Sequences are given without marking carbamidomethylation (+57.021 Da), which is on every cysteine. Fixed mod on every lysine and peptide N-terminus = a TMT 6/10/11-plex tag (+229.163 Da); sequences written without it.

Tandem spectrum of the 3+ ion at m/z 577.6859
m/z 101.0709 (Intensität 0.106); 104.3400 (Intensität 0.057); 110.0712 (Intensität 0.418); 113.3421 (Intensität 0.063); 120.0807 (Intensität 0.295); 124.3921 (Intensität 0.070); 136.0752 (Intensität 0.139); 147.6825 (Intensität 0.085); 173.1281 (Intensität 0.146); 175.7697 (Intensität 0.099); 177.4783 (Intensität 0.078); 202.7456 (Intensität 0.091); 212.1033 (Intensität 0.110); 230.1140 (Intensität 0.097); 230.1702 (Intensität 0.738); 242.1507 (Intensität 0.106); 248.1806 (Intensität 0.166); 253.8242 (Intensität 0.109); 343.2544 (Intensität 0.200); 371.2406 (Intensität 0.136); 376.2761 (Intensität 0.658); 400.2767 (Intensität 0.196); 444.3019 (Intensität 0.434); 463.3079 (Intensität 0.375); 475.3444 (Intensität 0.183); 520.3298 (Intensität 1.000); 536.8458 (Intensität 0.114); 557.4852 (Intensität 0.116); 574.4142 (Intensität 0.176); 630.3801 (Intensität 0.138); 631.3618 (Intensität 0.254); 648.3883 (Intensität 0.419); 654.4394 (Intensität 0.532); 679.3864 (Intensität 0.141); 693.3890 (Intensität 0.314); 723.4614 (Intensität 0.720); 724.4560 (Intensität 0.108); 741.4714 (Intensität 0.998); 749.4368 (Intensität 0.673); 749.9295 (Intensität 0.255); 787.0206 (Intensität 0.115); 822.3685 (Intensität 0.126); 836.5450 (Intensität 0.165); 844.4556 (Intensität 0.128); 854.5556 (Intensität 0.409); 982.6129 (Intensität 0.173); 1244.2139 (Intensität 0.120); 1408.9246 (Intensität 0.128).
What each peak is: y1 376.2761, y2 463.3079, y3 520.3298, y4 648.3883, y5 749.4368, b1 343.2544, b2 444.3019, b4 654.4394, b5 741.4714, b6 854.5556, b7 982.6129, y4-H2O 630.3801, y4-NH3 631.3618, b5-H2O 723.4614, b6-H2O 836.5450, int QT-H2O 212.1033, int QT 230.1140, int LQ 242.1507, immonium Q 101.0709, whole tag 230.1702
Peptide call: ITPLSLQTQGSK
How sure: very strong
Monoisotopic mass: 1730.0344 Da
Bonds covered: 10 of 11
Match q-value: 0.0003
Taxon: Felis catus
Residues whose order the peaks leave open: P3-L4

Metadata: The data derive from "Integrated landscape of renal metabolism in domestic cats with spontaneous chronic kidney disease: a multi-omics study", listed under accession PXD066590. Sample species: Felis catus. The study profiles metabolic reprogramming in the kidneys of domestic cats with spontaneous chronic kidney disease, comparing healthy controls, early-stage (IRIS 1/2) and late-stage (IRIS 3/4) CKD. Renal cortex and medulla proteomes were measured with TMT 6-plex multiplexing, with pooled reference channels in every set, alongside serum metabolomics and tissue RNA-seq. Sample details: material: kidney medulla. Protease used: trypsin. Mass spectrometer: Orbitrap Fusion Lumos.